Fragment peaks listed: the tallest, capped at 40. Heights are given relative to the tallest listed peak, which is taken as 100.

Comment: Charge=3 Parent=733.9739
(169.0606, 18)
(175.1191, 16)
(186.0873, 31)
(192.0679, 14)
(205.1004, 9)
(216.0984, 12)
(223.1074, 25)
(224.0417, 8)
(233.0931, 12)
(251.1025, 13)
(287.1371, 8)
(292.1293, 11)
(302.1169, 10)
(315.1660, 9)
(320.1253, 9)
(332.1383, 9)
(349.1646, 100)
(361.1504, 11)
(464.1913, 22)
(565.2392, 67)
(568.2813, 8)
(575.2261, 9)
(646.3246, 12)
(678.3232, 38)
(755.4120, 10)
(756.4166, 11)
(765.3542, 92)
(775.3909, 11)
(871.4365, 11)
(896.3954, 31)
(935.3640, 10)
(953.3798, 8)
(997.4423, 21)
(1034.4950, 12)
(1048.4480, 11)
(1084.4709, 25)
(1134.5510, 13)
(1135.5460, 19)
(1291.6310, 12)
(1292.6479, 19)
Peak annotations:
175.1191	y1+
349.1646	y2+
464.1913	y3+
565.2392	y4+
678.3232	y5+
765.3542	y6+
896.3954	y7+
997.4423	y8+
1084.4709	y9+
186.0873	b2+
287.1371	b3+
575.2261	b5+
953.3798	b8+
332.1383	y2-NH3+
169.0606	b2-NH3+
935.3640	b8-H2O+
205.1004	internal TM-CO
216.0984	internal TN
223.1074	internal SY-CO
233.0931	internal TM
251.1025	internal SY
292.1293	internal YQ
302.1169	internal STM-H2O
320.1253	internal STM
Best candidate: GQTNC(pam)YQSYSTMSITDC(pam)R (99%)
Chemical formula: C88H138N26O34S3; Cleavages seen: 13 of 17; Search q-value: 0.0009; Protein's organism: Bos taurus; Residues the ladder does not order: G1-Q2, N4-C5, Y6-S8

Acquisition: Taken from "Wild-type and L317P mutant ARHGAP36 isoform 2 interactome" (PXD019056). Sample origin: Mus musculus. Conditions of this sample: strain: NIH-3T3; material: fibroblast cells; treatment: retroviral transduction of ARHGAP36-LAP; time: 24 hours after transduction; medium: DMEM with 10% calf serum; extract: LAP tandem affinity purification (anti-GFP and S-protein beads), on-bead digest. Proteolysis was carried out with trypsin.